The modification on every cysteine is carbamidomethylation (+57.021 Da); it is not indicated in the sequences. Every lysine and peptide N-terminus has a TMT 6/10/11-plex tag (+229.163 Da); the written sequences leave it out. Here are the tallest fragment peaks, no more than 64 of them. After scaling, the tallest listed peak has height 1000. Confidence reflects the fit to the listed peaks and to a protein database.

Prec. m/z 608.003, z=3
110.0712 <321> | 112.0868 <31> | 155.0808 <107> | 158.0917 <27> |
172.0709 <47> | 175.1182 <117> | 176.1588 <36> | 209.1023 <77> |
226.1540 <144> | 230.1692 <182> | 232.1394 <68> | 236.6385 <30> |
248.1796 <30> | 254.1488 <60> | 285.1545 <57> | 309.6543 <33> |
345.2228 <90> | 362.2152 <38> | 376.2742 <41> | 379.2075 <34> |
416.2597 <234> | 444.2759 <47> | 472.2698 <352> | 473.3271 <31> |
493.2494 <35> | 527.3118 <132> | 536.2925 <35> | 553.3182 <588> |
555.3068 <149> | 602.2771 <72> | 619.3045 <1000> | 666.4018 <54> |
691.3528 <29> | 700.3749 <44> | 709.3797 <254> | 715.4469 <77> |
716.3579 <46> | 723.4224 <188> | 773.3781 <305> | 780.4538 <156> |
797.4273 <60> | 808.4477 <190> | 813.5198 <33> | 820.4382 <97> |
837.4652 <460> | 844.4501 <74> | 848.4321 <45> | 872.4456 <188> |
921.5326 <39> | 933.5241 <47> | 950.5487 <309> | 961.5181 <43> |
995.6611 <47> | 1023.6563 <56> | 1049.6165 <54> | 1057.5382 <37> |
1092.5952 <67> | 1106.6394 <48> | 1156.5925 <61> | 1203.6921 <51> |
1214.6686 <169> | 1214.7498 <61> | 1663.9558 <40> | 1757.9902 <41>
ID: QNM[+15.9949]PGVINGIHALGR, near certain
PTMs: oxidation on M3
Formula: C75[13C]4H133N24[15N]O22S
Monoisotopic mass: 1820.9882 Da
Protein: Transgelin (NEMVEDRAFT_v1g161196, A7RPC0)
Order not fixed by the main ion series: Q1-N2
Assigned peaks: 175.1182 (y1), 232.1394 (y2), 345.2228 (y3), 416.2597 (y4), 553.3182 (y5), 666.4018 (y6), 723.4224 (y7), 362.2152 (y7++), 837.4652 (y8), 950.5487 (y9), 1049.6165 (y10), 1106.6394 (y11), 1203.6921 (y12), 472.2698 (b2), 619.3045 (b3), 716.3579 (b4), 773.3781 (b5), 872.4456 (b6), 1156.5925 (b9), 158.0917 (y1-NH3), 536.2925 (y5-NH3), 820.4382 (y8-NH3), 933.5241 (y9-NH3), 555.3068 (b3-CH4SO), 602.2771 (b3-NH3), 709.3797 (b5-CH4SO), 808.4477 (b6-CH4SO), 921.5326 (b7-CH4SO), 1092.5952 (b9-CH4SO), 444.2759 (a2), 844.4501 (a6), 155.0808 (PG internal), 172.0709 (NG internal), 209.1023 (HA internal), 254.1488 (PGV internal), 285.1545 (ING internal), 379.2075 (GIHA internal), 110.0712 (imm H), 112.0868 (imm R-NH3), 230.1692 (tag ion)

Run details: Source species: Nematostella vectensis. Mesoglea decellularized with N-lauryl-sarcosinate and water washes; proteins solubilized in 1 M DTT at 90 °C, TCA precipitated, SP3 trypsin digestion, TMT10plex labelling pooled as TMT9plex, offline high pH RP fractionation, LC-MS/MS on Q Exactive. Experimental condition: material: decellularized mesoglea (extracellular matrix). Enzyme: trypsin. Instrument = Q Exactive.